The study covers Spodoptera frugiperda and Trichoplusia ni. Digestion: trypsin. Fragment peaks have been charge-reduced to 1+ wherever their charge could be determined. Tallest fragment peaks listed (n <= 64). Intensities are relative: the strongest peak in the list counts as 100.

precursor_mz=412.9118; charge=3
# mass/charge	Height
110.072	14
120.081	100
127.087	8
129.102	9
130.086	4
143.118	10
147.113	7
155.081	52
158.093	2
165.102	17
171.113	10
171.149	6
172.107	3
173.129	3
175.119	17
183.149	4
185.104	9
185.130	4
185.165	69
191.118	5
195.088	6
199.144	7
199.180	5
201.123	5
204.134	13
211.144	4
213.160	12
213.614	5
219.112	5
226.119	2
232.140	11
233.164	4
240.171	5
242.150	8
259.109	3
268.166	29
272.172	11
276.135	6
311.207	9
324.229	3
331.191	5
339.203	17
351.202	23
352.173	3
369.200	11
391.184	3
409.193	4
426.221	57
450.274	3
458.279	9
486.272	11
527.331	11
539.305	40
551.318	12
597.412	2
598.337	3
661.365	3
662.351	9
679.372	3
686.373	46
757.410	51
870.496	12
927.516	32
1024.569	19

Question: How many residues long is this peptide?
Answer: It contains 12 residues.

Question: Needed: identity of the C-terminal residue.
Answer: Residue: arginine (R).

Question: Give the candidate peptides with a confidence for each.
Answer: VIPGLAFLGHGR
Estimated probability: 0.99
Alternatives: none found

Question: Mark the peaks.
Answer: {"110.07": "imm H", "120.08": "imm F", "127.09": "int PG-CO", "143.12": "int GL-CO", "155.08": "int PG", "158.09": "y1-NH3", "171.11": "int GL", "175.12": "y1", "183.15": "int IP-CO", "185.10": "y3²⁺", "185.13": "int LA", "185.17": "a2", "191.12": "int AF-CO", "195.09": "int GH", "211.14": "int IP", "213.16": "b2", "213.61": "y4²⁺", "219.11": "int AF", "232.14": "y2", "242.15": "int GLA", "268.17": "int IPG", "339.20": "int PGLA", "352.17": "y3-NH3", "369.20": "y3", "409.19": "y4-NH3", "426.22": "y4", "486.27": "int PGLAF", "539.31": "y5", "686.37": "y6", "757.41": "y7", "870.50": "y8", "927.52": "y9", "1024.57": "y10"}